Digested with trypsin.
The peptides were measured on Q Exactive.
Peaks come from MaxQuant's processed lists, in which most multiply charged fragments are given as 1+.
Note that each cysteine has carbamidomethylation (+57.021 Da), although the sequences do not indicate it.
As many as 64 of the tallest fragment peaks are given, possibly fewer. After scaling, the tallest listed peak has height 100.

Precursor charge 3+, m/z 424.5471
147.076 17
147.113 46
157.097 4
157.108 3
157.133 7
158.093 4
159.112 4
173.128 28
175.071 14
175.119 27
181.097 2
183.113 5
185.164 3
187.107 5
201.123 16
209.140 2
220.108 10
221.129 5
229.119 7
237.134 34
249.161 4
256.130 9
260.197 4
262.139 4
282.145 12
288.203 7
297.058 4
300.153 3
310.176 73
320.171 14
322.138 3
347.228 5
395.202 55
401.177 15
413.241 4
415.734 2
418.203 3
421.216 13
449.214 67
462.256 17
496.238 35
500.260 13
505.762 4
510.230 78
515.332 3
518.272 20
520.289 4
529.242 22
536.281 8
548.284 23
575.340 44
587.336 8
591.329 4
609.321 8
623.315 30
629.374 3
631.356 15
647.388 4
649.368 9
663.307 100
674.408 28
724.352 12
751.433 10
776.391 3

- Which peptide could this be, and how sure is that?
  - RYEVDIAN[+0.9840]YK, 0.99

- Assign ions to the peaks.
  b5 = 663.307 | y2 = 310.176 | b3 = 449.214 | y1 = 147.113 | y4 = 496.238 | b4 = 548.284 | y2-NH3²⁺ = 147.076 | b2 = 320.171 | a3 = 421.216 | y6 = 724.352 | y5 = 609.321 | a4 = 520.289 | internal-DIA = 300.153 | b6 = 776.391